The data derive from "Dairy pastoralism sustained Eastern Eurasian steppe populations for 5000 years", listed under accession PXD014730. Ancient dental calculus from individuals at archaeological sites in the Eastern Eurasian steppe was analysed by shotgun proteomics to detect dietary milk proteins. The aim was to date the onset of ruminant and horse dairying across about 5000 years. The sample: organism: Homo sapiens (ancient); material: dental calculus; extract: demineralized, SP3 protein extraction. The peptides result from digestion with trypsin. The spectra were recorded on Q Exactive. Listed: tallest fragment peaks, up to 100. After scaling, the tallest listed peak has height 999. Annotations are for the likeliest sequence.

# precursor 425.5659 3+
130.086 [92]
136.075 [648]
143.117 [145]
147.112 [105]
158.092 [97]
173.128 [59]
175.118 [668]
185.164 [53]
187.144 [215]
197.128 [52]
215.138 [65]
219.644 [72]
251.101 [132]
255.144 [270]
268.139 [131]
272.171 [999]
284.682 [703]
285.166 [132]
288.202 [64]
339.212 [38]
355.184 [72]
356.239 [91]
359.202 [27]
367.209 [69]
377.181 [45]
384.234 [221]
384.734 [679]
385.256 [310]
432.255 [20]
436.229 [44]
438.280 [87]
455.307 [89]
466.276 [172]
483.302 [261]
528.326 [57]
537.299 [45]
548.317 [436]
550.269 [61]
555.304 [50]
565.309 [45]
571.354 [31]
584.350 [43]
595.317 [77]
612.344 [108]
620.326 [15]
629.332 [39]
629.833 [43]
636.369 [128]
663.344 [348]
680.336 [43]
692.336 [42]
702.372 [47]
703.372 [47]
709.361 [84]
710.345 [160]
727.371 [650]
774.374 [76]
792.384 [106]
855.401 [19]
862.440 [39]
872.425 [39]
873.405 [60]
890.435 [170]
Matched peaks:
175.12: y1 +R
272.17: y2 +P
385.26: y3 +I
548.32: y4 +Y
663.34: y5 +D
792.38: y6 +E
285.17: b2 +QR
384.23: b3 +V
483.30: b4 +V
612.34: b5 +E
727.37: b6 +D
890.44: b7 +Y
158.09: y1-NH3
255.14: y2-NH3
774.37: y6-H2O
268.14: b2-NH3
367.21: b3-NH3
466.28: b4-NH3
595.32: b5-NH3
709.36: b6-H2O
710.35: b6-NH3
355.18: b6-H2O++
872.43: b7-H2O
873.41: b7-NH3
356.24: a3
455.31: a4
584.35: a5
862.44: a7
136.08: Imm-Y
Possible peptides: {"QRVVEDYIPR": "near certain, 99%"}
Chemical formula: C56H91N17O17 | Mass error: -1.6 ppm | Share of listed intensity explained: 66% | Neutral mass: 1273.676 Da | Order not shown by the fragments: Q1-R2